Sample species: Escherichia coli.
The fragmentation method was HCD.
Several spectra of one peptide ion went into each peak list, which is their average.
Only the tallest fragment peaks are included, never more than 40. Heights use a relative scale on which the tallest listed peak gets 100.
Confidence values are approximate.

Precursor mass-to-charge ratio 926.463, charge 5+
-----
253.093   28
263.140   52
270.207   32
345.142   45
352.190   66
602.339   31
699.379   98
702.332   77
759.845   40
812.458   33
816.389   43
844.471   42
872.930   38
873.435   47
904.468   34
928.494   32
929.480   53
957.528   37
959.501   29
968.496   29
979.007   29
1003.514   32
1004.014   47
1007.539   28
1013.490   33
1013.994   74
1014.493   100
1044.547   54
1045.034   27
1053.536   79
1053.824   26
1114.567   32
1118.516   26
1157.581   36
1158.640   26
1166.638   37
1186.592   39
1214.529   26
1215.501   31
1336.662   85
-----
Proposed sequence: AGKTMLLQN[+0.9840]IAQSIAYN[+0.9840]HPDC[+57.0215]VLMVLLIDERPEEVTEMQR - 0.65 / AGKTMLLQ[+0.9840]N[+0.9840]IAQSIAYNHPDC[+57.0215]VLMVLLIDERPEEVTEMQR - 0.15
The site of the modification is ambiguous.
Organism: Escherichia coli
Identified fragments (best match): 1118.516 y9, 702.332 y11^2, 759.845 y12^2, 816.389 y13^2, 872.930 y14^2, 929.480 y15^2, 1044.547 y17^2, 1053.536 y26^3, 1186.592 y30^3, 602.339 b6, 979.007 b18^2, 1336.662 b24^2, 844.471 b16-17^2, 873.435 y14^2 M+1, 1045.034 y17^2 M+1